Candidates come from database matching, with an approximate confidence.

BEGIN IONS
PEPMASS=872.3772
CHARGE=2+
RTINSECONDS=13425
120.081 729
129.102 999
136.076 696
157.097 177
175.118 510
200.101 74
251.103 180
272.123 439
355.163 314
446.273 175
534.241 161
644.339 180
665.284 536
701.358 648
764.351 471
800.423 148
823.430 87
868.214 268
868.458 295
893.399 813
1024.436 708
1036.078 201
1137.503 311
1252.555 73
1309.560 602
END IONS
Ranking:
#1 GVDYGDLMEVMNNMR	99%
PTMs: none
Molecular formula: C71H114N20O25S3
Precursor error: -1.6 ppm
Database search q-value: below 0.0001
Stretches of unproven order: G1-V2, D6-L7, N12-M14
Fragment assignments: 175.118 [y1] | 534.241 [y4] | 665.284 [y5] | 764.351 [y6] | 893.399 [y7] | 1024.436 [y8] | 1252.555 [y10] | 1309.560 [y11] | 157.097 [b2] | 272.123 [b3] | 129.102 [a2] | 136.076 [Imm-Y]

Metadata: Sample organism: Pseudomonas putida KT2440. Sample details: strain: PaW85 (KT2440 isogenic); material: whole cells; genotype: wild type; medium: M9 glucose + casamino acids; time: mid-log phase. The peptides come from proteins digested with trypsin. Instrument for these spectra: LTQ Orbitrap XL.